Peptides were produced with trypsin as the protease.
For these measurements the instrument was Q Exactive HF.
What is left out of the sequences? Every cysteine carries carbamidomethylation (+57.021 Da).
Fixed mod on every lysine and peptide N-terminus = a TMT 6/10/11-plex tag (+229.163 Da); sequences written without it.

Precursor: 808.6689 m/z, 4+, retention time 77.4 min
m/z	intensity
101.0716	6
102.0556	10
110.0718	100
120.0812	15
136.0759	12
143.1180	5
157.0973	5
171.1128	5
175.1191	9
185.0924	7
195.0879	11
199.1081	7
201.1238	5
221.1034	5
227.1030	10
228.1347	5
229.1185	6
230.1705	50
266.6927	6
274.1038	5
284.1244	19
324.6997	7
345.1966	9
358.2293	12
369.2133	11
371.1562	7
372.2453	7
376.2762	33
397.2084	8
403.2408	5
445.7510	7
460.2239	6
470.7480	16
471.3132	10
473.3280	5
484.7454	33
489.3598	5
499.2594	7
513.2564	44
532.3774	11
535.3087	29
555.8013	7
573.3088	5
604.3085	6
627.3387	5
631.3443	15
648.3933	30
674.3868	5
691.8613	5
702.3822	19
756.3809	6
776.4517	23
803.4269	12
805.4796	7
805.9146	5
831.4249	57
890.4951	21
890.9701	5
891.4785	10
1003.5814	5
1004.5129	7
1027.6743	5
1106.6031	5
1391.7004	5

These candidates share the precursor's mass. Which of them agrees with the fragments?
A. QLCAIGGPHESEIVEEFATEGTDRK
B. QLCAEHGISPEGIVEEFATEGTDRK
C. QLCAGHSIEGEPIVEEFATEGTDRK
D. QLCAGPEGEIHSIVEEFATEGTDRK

Best fit: B
Matching the b and y ions to the spectrum gives 14 for A, 18 for B, 14 for C and 15 for D.

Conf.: very strong, 99%
Fragment matches: 110.0718 [imm. H]; 831.4249 [b5]; 230.1705 [cleaved tag]; 513.2564 [b7++]; 376.2762 [y1]; 484.7454 [b6++]; 702.3822 [b4]; 284.1244 [internal PEG]; 120.0812 [imm. F]; 631.3443 [b3]; 358.2293 [b1]; 803.4269 [a5]; 195.0879 [internal HG]; 532.3774 [y2]; 227.1030 [internal PE]; 102.0556 [imm. E]; 471.3132 [b2]; 891.4785 [y14++ isotope]; 397.2084 [internal PEGI]; 199.1081 [internal PE-CO]; 185.0924 [internal SP]; 371.1562 [internal SPEG]; 805.4796 [y5]; 604.3085 [b9-H2O++]; 229.1185 [internal VE]; 266.6927 [y2++]; 101.0716 [imm. Q]; 756.3809 [y11++]; 805.9146 [y12++]; 201.1238 [internal IS]; 143.1180 [internal GI-CO]; 674.3868 [a4]; 274.1038 [internal GTD]; 627.3387 [y9++]; 157.0973 [internal SP-CO]; 1106.6031 [y8]; 171.1128 [internal GI]; 890.9701 [y14++]; 403.2408 [y5++]; 691.8613 [y10++]